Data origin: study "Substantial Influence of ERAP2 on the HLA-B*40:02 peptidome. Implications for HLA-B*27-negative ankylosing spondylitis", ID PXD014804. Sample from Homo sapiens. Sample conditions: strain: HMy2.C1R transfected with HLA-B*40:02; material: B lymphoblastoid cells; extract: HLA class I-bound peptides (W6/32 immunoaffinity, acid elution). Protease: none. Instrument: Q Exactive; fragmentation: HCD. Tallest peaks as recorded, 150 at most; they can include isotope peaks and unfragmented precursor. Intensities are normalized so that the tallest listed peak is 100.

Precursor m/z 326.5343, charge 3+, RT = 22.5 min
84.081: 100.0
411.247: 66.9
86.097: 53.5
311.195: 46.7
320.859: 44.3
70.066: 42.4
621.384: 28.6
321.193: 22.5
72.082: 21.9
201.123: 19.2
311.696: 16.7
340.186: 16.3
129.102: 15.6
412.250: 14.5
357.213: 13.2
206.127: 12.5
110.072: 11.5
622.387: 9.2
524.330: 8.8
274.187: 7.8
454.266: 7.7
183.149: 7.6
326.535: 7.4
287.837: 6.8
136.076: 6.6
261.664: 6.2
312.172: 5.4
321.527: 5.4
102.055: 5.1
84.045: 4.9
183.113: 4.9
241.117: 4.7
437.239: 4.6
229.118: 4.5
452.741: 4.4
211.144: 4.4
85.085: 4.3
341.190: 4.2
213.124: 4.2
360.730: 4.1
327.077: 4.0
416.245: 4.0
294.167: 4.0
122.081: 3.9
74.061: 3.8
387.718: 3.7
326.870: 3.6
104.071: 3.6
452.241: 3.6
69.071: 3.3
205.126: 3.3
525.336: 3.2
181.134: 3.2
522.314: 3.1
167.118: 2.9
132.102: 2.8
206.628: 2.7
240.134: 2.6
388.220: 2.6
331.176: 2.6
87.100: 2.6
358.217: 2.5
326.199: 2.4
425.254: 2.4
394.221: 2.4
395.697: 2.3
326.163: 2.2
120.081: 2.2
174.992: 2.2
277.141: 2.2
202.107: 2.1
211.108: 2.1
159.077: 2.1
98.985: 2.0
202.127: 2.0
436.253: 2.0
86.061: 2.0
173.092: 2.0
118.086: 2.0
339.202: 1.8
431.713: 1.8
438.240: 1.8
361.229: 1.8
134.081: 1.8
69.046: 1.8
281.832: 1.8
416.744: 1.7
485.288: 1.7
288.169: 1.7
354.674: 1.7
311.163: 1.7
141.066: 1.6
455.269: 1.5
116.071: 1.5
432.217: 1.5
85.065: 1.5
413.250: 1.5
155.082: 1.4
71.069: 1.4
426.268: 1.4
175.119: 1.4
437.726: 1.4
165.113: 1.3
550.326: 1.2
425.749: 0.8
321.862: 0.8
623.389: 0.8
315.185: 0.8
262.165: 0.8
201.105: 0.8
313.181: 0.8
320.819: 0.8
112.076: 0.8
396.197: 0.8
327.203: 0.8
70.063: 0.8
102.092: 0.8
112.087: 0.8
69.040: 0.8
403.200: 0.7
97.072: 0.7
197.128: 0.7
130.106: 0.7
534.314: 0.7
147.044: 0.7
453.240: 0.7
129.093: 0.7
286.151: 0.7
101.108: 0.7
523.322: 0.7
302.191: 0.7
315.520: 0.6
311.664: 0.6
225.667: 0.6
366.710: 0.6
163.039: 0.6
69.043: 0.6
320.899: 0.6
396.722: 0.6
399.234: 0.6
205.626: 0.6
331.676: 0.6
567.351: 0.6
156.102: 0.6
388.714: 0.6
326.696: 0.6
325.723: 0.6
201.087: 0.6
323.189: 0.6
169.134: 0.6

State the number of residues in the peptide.
Peptide length = 8 residues.

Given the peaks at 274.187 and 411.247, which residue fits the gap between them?
Gap: 137.060 | Match: histidine (H) | Residue mass: 137.059

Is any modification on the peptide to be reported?
No, none.

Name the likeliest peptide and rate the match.
1. KEVPIHRV (very high, 99%)

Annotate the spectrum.
70.07: imm(P) | 71.07: imm(P) isotope | 72.08: imm(V) | 84.05: imm(E-H2O) | 84.08: imm(K-NH3) | 85.09: imm(K-NH3) isotope | 86.10: imm(L/I) | 87.10: imm(L/I) isotope | 101.11: a1 | 102.06: imm(E) | 110.07: imm(H) | 112.09: imm(R-NH3) | 118.09: y1 | 169.13: int. VP-CO | 183.15: int. PI-CO | 197.13: int. VP | 201.12: int. EV-CO | 202.13: int. EV-CO isotope | 206.13: y3++ | 206.63: y3++ isotope | 211.11: int. EV-H2O | 211.14: int. PI | 229.12: int. EV | 240.13: b2-H2O | 241.12: b2-NH3 | 274.19: y2 | 294.17: int. HR | 311.20: y5++ | 311.70: y5++ isotope | 320.86: precursor-NH3+++ | 321.19: precursor-NH3+++ isotope | 321.53: precursor-NH3+++ 2nd isotope | 321.86: precursor-NH3+++ 3rd isotope | 326.54: precursor+++ | 326.87: precursor+++ isotope | 327.20: precursor+++ 2nd isotope | 339.20: b3-H2O | 340.19: b3-NH3 | 341.19: b3-NH3 isotope | 357.21: b3 | 358.22: b3 isotope | 360.73: y6++ | 361.23: y6++ isotope | 394.22: y3-NH3 | 411.25: y3 | 412.25: y3 isotope | 413.25: y3 2nd isotope | 416.25: y7-H2O++ | 416.74: y7-H2O++ isotope | 425.25: y7++ | 426.27: a4 | 436.25: b4-H2O | 437.24: b4-NH3 | 438.24: b4-NH3 isotope | 454.27: b4 | 455.27: b4 isotope | 524.33: y4 | 525.34: y4 isotope | 550.33: b5-NH3 | 567.35: b5 | 621.38: y5 | 622.39: y5 isotope | 623.39: y5 2nd isotope